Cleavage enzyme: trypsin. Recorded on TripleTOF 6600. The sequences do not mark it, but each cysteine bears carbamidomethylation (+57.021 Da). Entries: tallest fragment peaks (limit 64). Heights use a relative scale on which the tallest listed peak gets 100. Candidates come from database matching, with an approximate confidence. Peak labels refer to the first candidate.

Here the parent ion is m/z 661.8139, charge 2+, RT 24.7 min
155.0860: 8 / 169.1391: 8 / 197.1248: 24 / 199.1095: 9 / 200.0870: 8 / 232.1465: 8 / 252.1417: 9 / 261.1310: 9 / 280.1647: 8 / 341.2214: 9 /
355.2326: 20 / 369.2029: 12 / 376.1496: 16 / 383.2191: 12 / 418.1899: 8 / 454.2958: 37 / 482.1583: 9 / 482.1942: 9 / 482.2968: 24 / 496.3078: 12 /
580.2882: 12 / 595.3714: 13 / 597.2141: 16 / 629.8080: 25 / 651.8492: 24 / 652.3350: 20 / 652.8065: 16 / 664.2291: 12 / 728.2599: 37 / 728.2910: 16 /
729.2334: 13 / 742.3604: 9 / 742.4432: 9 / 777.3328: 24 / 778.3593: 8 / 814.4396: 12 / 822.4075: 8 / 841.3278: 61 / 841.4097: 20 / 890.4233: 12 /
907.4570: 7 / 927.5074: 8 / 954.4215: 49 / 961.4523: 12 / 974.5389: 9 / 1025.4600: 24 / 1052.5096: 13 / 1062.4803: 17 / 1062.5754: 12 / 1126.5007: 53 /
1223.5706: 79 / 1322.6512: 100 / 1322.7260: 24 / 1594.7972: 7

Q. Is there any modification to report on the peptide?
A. Yes. Present: oxidation on M9.

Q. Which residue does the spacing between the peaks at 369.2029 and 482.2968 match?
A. The interval measures 113.0939 and matches leucine or isoleucine (L/I), residue mass 113.0841.

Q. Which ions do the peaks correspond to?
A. 482.1942 [y3 +M(ox)CR] | 597.2141 [y4 +D] | 728.2599 [y5 +M] | 841.3278 [y6 +L] | 954.4215 [y7 +L] | 1025.4600 [y8 +A] | 1126.5007 [y9 +T] | 1223.5706 [y10 +P] | 197.1248 [b2 +VP] | 369.2029 [b4 +TA] | 482.2968 [b5 +L] | 595.3714 [b6 +L] | 418.1899 [y3-CH4SO] | 777.3328 [y6-CH4SO] | 890.4233 [y7-CH4SO] | 961.4523 [y8-CH4SO] | 280.1647 [b3-H2O] | 169.1391 [a2] | 341.2214 [a4] | 454.2958 [a5] | 652.8065 [precursor-H2O++] | 199.1095 [internal PT] | 496.3078 [internal PTALL]

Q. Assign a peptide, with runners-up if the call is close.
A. VPTALLMDM(ox)CR
Probability: 0.99